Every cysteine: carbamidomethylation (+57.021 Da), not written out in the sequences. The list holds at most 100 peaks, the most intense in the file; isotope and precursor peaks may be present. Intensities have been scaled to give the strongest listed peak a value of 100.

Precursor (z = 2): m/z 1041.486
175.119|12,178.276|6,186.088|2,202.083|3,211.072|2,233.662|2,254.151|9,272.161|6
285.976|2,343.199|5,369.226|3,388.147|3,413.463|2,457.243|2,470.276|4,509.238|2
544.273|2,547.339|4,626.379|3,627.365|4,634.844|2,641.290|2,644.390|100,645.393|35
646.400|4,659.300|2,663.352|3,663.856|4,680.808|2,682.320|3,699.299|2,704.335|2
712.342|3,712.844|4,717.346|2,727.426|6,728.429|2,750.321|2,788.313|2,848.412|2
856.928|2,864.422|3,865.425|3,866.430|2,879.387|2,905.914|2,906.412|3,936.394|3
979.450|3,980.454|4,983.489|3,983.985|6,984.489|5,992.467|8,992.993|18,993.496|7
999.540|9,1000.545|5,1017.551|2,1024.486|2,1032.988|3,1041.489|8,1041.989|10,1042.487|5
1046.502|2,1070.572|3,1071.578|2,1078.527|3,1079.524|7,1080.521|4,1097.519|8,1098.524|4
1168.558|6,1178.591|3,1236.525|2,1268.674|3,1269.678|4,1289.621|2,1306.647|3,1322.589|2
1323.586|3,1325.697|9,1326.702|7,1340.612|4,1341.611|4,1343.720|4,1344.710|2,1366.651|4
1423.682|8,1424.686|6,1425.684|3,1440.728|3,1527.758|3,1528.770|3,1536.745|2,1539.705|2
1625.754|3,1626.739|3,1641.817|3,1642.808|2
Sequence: ASIANSDGPTAGSQT[+79.9663]PPFKR, 0.95
PTMs: phosphorylation on T15 | Monoisotopic mass: 2080.9579 Da | Explained intensity: 71% | Observed mass: 2080.957 Da | Residues the ladder does not order: A1-I3, P9-T10, G12-T15, P17-K19
What each peak is:
y5: 644.390
y5+i: 645.393
y1: 175.119
precursor(2+)+i: 1041.989
b3-H2O: 254.151
y13-H3PO4: 1325.697
y9-H3PO4: 999.540
precursor(2+): 1041.489
y13: 1423.682
y9: 1097.519
y13-H3PO4+i: 1326.702
y6-H3PO4: 727.426
b3: 272.161
y13+i: 1424.686
y10: 1168.558
precursor(2+)+2i: 1042.487
b4: 343.199
y9-H3PO4+i: 1000.545
y12: 1366.651
y5+2i: 646.400
y13(2+)+i: 712.844
y4: 547.339
b15-H3PO4+i: 1341.611
y12-H3PO4+i: 1269.678
y9+i: 1098.524
int PPFK: 470.276
y13-H3PO4(2+)+i: 663.856
y5-NH3: 627.365
b15-H3PO4: 1340.612
y14-H3PO4: 1440.728
y16-H3PO4: 1641.817
y17(2+)+i: 906.412
y13+2i: 1425.684
y15-H3PO4: 1527.758
y15-H3PO4+i: 1528.770
y13-H3PO4(2+): 663.352
y15+i: 1626.739
y10-H3PO4: 1070.572
y15: 1625.754
y12-H3PO4: 1268.674
int ANSD: 388.147
y13(2+): 712.342
int NS: 202.083
precursor-NH3(2+): 1032.988
y17-H3PO4(2+): 856.928
y10-H3PO4+i: 1071.578
y16-H3PO4+i: 1642.808
b6: 544.273
y17(2+): 905.914
b8-NH3: 699.299
b7-H2O: 641.290
b5: 457.243
y12-H3PO4(2+): 634.844
b7: 659.300
int AN: 186.088
y6-H3PO4+i: 728.429
b12-H2O: 1024.486

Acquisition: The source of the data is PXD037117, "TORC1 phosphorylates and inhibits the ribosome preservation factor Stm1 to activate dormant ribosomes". Species in the dataset: Saccharomyces cerevisiae and Homo sapiens. Recorded for this sample: extract: phosphopeptides (Fe(III)-IMAC enrichment). The instrument used was Orbitrap Fusion Lumos.